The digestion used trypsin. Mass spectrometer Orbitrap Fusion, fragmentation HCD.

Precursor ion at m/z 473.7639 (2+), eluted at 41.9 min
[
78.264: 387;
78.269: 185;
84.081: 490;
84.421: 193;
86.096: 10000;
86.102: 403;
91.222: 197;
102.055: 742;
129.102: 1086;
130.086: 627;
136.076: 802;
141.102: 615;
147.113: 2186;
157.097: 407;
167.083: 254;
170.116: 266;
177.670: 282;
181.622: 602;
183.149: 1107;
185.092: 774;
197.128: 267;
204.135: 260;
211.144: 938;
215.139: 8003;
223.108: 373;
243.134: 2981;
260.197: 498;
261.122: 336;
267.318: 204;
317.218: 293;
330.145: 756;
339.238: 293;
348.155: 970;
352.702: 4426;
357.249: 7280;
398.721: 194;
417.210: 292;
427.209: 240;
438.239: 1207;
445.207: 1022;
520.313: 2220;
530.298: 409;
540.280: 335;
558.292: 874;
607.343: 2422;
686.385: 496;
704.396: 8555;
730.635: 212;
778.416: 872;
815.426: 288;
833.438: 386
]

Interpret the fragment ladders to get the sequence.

In neutral form, the 2+ precursor at m/z 473.7639 has a mass of 945.513 Da.

We read the y series from the C-terminus, starting from water plus a proton (19.018):
y1 147.113: +128.095 = K
y2 260.197: +113.084 = L/I
y3 357.249: +97.052 = P
y4 520.313: +163.064 = Y
y5 607.343: +87.030 = S
y6 704.396: +97.053 = P
y7 833.438: +129.042 = E
Between the last y ion and the whole peptide (MH+): 113.08 = L/I

Peptide: IEPSYPIK | calculated mass: 945.517 Da. These steps cannot tell L from I.

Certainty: high
Fragment assignments:
  147.113 y1+
  260.197 y2+
  357.249 y3+
  520.313 y4+
  607.343 y5+
  704.396 y6+
  352.702 y6++
  833.438 y7+
  243.134 b2+
  129.102 y1-H2O+
  130.086 y1-NH3+
  339.238 y3-H2O+
  686.385 y6-H2O+
  815.426 y7-H2O+
  215.139 a2+
  157.097 int PS-CO
  183.149 int PI-CO
  185.092 int PS
  211.144 int PI
  261.122 int YP
  330.145 int PSY-H2O
  348.155 int PSY
  445.207 int PSYP
  558.292 int PSYPI
  84.081 imm(K-NH3)
  86.096 imm(L/I)
  102.055 imm(E)
  136.076 imm(Y)